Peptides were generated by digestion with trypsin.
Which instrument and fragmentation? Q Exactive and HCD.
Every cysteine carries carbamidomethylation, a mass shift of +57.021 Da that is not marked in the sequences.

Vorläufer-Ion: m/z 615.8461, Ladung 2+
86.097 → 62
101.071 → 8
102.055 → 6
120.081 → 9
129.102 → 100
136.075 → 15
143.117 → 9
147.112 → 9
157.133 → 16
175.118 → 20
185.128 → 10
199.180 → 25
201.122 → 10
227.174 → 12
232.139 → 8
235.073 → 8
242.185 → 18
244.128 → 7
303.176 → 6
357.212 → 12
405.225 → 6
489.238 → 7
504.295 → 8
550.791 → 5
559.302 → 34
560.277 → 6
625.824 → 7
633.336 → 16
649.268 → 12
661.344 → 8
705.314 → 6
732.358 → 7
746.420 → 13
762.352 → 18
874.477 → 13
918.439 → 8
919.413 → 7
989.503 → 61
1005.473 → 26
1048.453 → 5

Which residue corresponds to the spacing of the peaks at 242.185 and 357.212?
It works out to 115.027, which fits aspartate (D) (residue mass 115.027).

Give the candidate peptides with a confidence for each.
LKDQLEVVMR
Estimated probability: 0.99

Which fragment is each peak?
[(175.118, "y1 +R"), (405.225, "y3 +VM"), (504.295, "y4 +V"), (633.336, "y5 +E"), (746.420, "y6 +L"), (874.477, "y7 +Q"), (989.503, "y8 +D"), (559.302, "y9^2 +K"), (242.185, "b2 +LK"), (357.212, "b3 +D"), (550.791, "y9-NH3^2"), (244.128, "int KD"), (86.097, "imm. L/I"), (101.071, "imm. Q"), (102.055, "imm. E")]

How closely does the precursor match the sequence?
Error in ppm: -2.1 (calculated m/z 615.8474).